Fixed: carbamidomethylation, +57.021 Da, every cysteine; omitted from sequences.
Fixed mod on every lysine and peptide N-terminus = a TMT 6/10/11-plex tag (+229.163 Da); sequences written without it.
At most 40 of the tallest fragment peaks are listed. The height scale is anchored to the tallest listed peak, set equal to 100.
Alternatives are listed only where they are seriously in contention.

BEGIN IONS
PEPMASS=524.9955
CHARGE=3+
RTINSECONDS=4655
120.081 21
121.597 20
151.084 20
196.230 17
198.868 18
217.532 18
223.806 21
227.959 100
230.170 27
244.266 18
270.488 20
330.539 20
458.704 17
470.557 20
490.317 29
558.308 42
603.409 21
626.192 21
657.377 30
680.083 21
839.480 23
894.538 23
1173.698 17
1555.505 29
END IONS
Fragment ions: 490.317: y2; 603.409: y3; 558.308: b4; 657.377: b5; 839.480: b7-H2O; 230.170: intact tag
Likeliest peptide: EAAGVISLLNK - good
Modified residues: only the fixed ones
Calculated monoisotopic mass: 1571.9652 Da
Mass error: -0.4 ppm
Matched intensity: 28%
Bonds covered: 4 of 10
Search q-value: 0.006
From protein: RNA-binding protein spenito (nito, Q7KMJ6)
Measured neutral mass: 1571.965 Da
Stretches of unproven order: E1-G4, I6-L8, N10-K11

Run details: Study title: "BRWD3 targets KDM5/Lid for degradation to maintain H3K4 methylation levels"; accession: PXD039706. Species sampled: Drosophila melanogaster. Sample details: material: embryos; time: 18-24 h after egg laying; extract: anti-HA immunoprecipitation; mixed conditions: BRWD3-HA IP and Oregon-R control IP, 3 replicates each. Enzymatic digestion was performed using trypsin. The spectra come from Orbitrap Fusion, and fragmentation was by HCD.